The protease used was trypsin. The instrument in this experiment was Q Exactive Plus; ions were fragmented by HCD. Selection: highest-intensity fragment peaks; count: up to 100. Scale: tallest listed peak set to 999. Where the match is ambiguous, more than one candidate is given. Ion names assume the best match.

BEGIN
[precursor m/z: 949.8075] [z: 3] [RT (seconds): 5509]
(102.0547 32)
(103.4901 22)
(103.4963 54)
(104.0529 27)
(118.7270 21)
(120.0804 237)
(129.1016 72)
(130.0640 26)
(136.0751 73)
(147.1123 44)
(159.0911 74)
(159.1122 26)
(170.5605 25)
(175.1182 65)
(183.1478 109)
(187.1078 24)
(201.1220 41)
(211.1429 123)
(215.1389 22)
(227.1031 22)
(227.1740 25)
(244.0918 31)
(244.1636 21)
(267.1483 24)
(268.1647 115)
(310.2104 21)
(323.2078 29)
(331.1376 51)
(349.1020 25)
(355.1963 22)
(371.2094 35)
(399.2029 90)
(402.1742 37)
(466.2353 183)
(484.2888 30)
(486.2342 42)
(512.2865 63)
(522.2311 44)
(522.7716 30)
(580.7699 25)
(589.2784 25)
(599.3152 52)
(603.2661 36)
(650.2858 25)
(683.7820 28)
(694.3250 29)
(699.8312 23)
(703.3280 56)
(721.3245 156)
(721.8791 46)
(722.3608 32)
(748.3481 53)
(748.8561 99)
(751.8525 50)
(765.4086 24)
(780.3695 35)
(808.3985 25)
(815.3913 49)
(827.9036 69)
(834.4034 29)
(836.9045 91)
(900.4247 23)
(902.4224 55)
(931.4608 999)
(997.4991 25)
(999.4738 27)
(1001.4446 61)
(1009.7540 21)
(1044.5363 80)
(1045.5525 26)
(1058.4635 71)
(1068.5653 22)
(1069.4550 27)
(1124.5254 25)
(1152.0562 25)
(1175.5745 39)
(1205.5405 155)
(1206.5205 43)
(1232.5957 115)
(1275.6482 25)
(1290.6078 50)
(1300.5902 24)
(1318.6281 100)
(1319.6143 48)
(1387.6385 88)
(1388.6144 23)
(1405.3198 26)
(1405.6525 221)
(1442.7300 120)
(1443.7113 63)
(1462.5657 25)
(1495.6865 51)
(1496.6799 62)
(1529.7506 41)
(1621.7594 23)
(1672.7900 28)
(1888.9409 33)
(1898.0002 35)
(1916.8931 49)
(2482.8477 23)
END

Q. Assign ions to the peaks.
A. {"y1": 147.11, "y4": 522.23, "y5": 650.29, "y6": 721.32, "y7": 834.40, "y8": 931.46, "y8++": 466.24, "y9": 1044.54, "y9++": 522.77, "y10": 1175.57, "y11": 1232.60, "y13": 1442.73, "y13++": 721.88, "y14": 1529.75, "y14++": 765.41, "b4": 484.29, "b7": 815.39, "b9": 1001.44, "b10": 1058.46, "b11": 1205.54, "b11++": 603.27, "b12": 1318.63, "b13": 1405.65, "b13++": 703.33, "b14++": 751.85, "b15++": 808.40, "b16": 1672.79, "b16++": 836.90, "b17++": 902.42, "b18": 1916.89, "y1-H2O": 129.10, "b12-H2O": 1300.59, "b13-H2O": 1387.64, "b13-NH3": 1388.61, "b13-H2O++": 694.33, "b16-H2O++": 827.90, "a18": 1888.94, "int PL-CO": 183.15, "int LS": 201.12, "int PL": 211.14, "int GEG": 244.09, "int PLG": 268.16, "int SPLG": 355.20, "int PLGM": 399.20, "int PLGMI": 512.29, "E immonium": 102.05, "M immonium": 104.05, "F immonium": 120.08}

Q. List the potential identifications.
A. IRVDESDGEGFLSPLGMIPIAQNC(+57.02)TK [0.99]

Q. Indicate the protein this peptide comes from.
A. F-box domain-containing protein (AXG93_638s1020, A0A176W505), residues 402 to 427.